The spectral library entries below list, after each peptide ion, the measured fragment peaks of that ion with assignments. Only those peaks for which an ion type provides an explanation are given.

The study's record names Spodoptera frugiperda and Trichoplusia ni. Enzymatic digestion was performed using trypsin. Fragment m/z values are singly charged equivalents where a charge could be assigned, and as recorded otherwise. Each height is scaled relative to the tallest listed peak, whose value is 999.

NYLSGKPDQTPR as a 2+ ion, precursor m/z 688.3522
112.0872|16 imm R-NH3, 136.0758|256 imm Y, 158.0923|47 y1-NH3, 173.1287|17 internal-LS-CO, 175.1191|423 y1,
185.0919|20 internal-PD-CO, 186.1237|137 internal-GK, 201.1235|36 internal-LS, 213.0867|15 internal-PD, 250.1189|999 a2,
255.1448|63 y2-NH3, 261.0870|47 b2-NH3, 272.1716|88 y2, 273.1558|78 internal-SGK, 278.1136|488 b2,
341.1461|39 internal-PDQ, 373.2203|18 y3, 374.1699|57 b3-NH3, 386.2423|18 internal-LSGK, 391.1980|271 b3,
442.1912|48 internal-PDQT, 478.2316|19 b4, 483.2690|35 y4-H2O, 501.2785|377 y4, 616.3057|32 y5,
696.3342|33 y6-NH3, 713.3575|895 y6, 841.4534|106 y7, 875.4302|33 b8, 881.4470|12 y8-NH3,
898.4733|290 y8, 967.5021|26 y9-H2O, 968.4855|41 y9-NH3, 985.5056|784 y9, 1080.5795|14 y10-H2O,
1081.5713|15 y10-NH3, 1098.5913|440 y10
Probability correct: 99%

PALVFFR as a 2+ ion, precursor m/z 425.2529
112.0872|19 imm R-NH3, 120.0809|472 imm F, 141.1022|938 a2, 157.1087|12 y1-H2O, 157.1335|164 internal-AL-CO,
158.0923|116 y1-NH3, 169.0972|855 b2, 175.1190|539 y1, 185.1289|115 internal-AL, 185.1644|86 internal-LV-CO,
213.1595|97 internal-LV, 219.1496|35 internal-VF-CO, 247.1443|59 internal-VF, 267.1491|126 internal-FF-CO, 282.1810|194 b3,
284.1964|94 internal-ALV, 295.1452|88 internal-FF, 305.1602|221 y2-NH3, 322.1874|77 y2, 353.2554|34 a4,
360.2272|11 internal-LVF, 381.2463|12 b4, 394.2111|21 internal-VFF, 431.2632|16 internal-ALVF, 452.2290|233 y3-NH3,
469.2561|365 y3, 551.2997|17 y4-NH3, 568.3240|500 y4, 664.3835|15 y5-NH3, 681.4078|870 y5,
735.4209|14 y6-NH3, 752.4451|999 y6
Probability correct: 99%